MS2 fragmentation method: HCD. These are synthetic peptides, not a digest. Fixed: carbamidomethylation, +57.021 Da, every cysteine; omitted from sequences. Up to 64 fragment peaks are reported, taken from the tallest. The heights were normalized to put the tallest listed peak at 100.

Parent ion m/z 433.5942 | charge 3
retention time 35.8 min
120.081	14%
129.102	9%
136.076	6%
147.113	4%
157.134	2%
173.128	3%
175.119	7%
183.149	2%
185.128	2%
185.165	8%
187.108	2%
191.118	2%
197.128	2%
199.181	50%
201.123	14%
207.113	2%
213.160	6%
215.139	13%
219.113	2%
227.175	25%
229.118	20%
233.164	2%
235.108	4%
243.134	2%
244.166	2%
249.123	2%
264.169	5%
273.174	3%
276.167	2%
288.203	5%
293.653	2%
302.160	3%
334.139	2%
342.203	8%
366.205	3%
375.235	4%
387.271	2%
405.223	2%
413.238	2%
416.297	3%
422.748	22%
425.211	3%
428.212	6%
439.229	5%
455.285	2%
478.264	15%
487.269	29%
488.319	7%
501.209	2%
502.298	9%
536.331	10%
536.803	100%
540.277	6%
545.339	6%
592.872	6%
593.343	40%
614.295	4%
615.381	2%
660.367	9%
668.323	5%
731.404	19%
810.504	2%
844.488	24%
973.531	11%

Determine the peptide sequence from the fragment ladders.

Precursor (3+) at m/z 433.5942: neutral mass 1297.761 Da.

y series, read from the C-terminus, starting from water plus a proton (19.018):
y1 175.119: +156.101 = R
y2 288.203: +113.084 = L/I
y3 416.297: +128.094 = K
y4 545.339: +129.042 = E
y5 660.367: +115.028 = D
y6 731.404: +71.037 = A
y7 844.488: +113.084 = L/I
y8 973.531: +129.043 = E
From the last y ion up to MH+: 325.24 = residues not identified by this step

b ions, from the N-terminus, starting at a proton (1.007):
b2 227.175: +226.168 = a gap consistent with L/I + L/I
b4 455.285: +228.110 = maybe D + L/I, or E + V, or M + P; order not shown

Given the precursor mass, the b ion at 227.175 and the y ion at 973.531 break bonds that are 99.07 apart: V

Sequence with mass gaps: [226.168]VELADEKLR. Each L may be isoleucine.

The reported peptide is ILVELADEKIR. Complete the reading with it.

226.168: IL, 226.168 by calculation
The whole peptide comes to 1297.761 Da, against 1297.761 measured.

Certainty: almost certain
Marked peaks: 536.803: y(9)^2, 199.181: a(2), 593.343: y(10)^2, 487.269: y(8)^2, 227.175: b(2), 844.488: y(7), 422.748: y(7)^2, 229.118: internal VE, 731.404: y(6), 478.264: y(8)-18^2, 201.123: internal VE-28, 215.139: internal EL-28, 973.531: y(8), 660.367: y(5), 342.203: internal LVE, 185.165: internal LV-28, 175.119: y(1), 213.160: internal LV, 545.339: y(4), 264.169: y(4)-18^2, 288.203: y(2), 366.205: y(6)^2, 273.174: y(4)^2, 416.297: y(3), 243.134: internal EL, 157.134: internal LA-28, 185.128: internal LA, 413.238: internal VELA, 455.285: b(4)